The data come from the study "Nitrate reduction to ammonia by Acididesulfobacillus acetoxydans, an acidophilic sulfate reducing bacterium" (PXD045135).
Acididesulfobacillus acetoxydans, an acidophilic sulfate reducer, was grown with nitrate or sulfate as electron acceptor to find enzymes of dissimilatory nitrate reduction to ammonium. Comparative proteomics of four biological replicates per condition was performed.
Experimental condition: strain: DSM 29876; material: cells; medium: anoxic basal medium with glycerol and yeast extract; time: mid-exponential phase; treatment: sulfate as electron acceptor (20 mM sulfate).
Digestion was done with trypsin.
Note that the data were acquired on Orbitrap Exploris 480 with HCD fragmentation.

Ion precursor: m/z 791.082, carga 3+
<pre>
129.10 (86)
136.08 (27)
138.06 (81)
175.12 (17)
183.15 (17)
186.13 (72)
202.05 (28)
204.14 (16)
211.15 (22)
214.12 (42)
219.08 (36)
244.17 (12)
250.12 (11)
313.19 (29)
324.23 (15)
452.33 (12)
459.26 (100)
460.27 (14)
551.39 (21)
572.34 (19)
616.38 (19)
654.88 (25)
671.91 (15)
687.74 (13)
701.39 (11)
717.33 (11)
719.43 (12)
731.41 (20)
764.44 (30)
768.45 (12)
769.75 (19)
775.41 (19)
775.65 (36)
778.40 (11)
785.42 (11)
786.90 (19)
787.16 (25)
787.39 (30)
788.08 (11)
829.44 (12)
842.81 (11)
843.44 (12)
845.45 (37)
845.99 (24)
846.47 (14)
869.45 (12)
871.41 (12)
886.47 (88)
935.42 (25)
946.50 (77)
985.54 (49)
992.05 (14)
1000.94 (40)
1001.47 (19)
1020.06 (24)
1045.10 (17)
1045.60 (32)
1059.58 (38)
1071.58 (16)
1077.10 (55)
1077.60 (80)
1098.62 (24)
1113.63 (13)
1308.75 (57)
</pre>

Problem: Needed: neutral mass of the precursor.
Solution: A neutral mass of 2370.224 Da follows from (m/z − 1.00728) × 3.

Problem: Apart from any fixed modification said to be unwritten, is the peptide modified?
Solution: Yes, it has oxidation on M2 and oxidation on M6.

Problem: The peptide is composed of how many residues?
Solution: 23 residues long.

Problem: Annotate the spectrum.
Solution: y5 = 459.26 | y9 = 886.47 | y1-18 = 129.10 | y21^2 M+1 = 1077.60 | y2-18 = 186.13 | y13 = 1308.75 | y21^2 = 1077.10 | y10 = 985.54 | b2 = 219.08 | y13^2 = 654.88 | y20^2 = 1020.06 | y11 = 1098.62 | y6 = 572.34 | parent-64^3 = 769.75 | y2 = 204.14 | int(PLL) = 324.23 | int(KPLL) = 452.33 | y15^2 = 768.45 | y8 = 829.44 | parent-17^3 = 785.42 | y7 = 701.39

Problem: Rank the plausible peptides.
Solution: AM(+15.99)NGGM(+15.99)ELVKPLLVGQELPSAGK
Probability: 90%

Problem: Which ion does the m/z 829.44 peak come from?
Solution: m/z 829.44 represents y8, namely the last 8 residues (QELPSAGK), charge 1+.

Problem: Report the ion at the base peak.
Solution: At m/z 459.26: y5, corresponding to the last 5 residues (PSAGK), charge 1+.

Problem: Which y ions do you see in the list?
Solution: y2, y5, y6, y7, y8, y9, y10, y11, y13, y15, y20 and y21.

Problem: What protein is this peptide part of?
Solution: Cobalamin (Vitamin B12)-binding domain protein (DEACI_1265, A0A8S0WF24), residues 69 to 91; number of other genes with the same peptide: 1.